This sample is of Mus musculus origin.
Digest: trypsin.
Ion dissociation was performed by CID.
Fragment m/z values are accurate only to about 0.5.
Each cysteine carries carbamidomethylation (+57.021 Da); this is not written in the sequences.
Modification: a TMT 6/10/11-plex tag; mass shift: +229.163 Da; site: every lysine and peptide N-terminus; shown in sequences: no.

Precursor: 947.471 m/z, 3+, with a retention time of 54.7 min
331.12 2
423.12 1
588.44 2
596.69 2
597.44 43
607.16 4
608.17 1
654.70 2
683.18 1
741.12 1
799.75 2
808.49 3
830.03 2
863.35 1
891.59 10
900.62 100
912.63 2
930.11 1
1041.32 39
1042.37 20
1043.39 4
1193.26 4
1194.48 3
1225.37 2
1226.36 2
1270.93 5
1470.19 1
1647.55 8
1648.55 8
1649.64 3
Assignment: APISLSQDPSPPLN(deam)GSTTSCGPDRR [probable]
Molecular formula: C115[13C]4H195N34[15N]O43S
Theoretical neutral mass: 2839.3973 Da
Share of listed intensity explained: 87%
Cleavages seen: 5 of 24
Protein: Microtubule-associated protein 1A (Map1a, Q9QYR6)
Location: 2039-2063
Taxon: Mus musculus
Measured neutral mass: 2839.391 Da
Fragment annotation: 331.12 y2; 1193.26 y11; 597.44 y11^2; 808.49 y15^2; 900.62 y17^2; 1270.93 y24^2; 1041.32 b8; 1225.37 b10; 1647.55 b14; 891.59 y17-H2O^2 or y17-NH3^2; 1042.37 b8 iso1; 1648.55 b14 iso1